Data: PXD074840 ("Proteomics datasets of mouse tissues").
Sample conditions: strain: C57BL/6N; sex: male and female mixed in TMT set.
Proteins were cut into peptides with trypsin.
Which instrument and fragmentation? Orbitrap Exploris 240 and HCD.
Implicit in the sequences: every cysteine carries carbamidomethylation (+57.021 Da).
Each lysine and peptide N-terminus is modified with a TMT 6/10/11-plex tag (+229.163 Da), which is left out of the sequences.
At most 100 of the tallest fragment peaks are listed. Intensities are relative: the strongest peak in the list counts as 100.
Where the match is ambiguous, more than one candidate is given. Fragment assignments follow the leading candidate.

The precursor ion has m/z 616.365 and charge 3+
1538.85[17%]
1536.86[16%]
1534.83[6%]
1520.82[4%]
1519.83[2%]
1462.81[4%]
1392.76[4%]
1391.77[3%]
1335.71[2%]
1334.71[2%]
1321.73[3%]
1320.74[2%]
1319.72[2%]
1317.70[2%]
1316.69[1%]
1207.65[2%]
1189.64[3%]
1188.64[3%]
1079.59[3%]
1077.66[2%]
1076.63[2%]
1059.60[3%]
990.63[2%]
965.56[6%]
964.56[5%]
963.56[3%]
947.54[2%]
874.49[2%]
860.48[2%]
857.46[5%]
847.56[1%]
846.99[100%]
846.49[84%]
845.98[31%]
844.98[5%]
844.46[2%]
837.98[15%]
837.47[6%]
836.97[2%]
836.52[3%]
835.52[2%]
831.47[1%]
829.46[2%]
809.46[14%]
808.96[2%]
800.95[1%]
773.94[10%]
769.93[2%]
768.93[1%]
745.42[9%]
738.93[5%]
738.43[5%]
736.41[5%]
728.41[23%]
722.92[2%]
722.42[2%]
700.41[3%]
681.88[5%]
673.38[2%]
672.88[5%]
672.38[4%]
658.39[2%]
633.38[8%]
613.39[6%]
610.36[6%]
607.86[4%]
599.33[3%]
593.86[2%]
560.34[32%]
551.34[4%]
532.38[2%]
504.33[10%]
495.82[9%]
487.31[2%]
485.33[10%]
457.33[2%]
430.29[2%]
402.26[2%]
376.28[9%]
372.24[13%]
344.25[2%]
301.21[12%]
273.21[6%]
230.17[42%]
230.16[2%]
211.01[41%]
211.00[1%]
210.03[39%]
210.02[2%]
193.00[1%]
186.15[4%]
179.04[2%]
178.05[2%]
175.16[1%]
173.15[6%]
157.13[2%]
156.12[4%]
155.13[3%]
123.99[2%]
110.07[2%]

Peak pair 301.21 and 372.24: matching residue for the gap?
For a gap of 71.03, the match is alanine (A), with residue mass 71.04.

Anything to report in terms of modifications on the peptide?
No reportable modification.

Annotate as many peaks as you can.
y_1 +K (376.28), y_2 +Q (504.33), y_3 +E (633.38), y_4 +K (990.63), y_4²⁺ (495.82), y_5²⁺ +E (560.34), y_7²⁺ +QD (681.88), y_8²⁺ +L (738.43), y_9²⁺ +A (773.94), b_1 +A (301.21), b_2 +A (372.24), b_3 +L (485.33), b_4 +Q (613.39), b_5 +D (728.41), b_6 +E (857.46), b_7²⁺ +K (607.86), b_8²⁺ +E (672.38), b_9²⁺ +Q (736.41), y_2-NH3 (487.31), y_5-H2O²⁺ (551.34), y_7-H2O²⁺ (672.88), y_7-NH3²⁺ (673.38), a_1 (273.21), a_2 (344.25), a_3 (457.33), a_6 (829.46), precursor-H2O³⁺ (610.36), tag ion (230.17), y_8²⁺ iso1 (738.93)

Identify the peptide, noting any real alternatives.
AALQDEKEQK (confidence 99%)

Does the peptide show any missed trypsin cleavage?
Number missed: 1, directly after K7.

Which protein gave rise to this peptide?
Cytochrome P450 4B1 (Cyp4b1, Q64462), residues 266 to 275.

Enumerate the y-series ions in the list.
y1, y2, y3, y4, y5, y7, y8 and y9.

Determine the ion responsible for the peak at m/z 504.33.
Assignment for m/z 504.33: y_2, i.e. the last 2 residues (QK), charge 1+.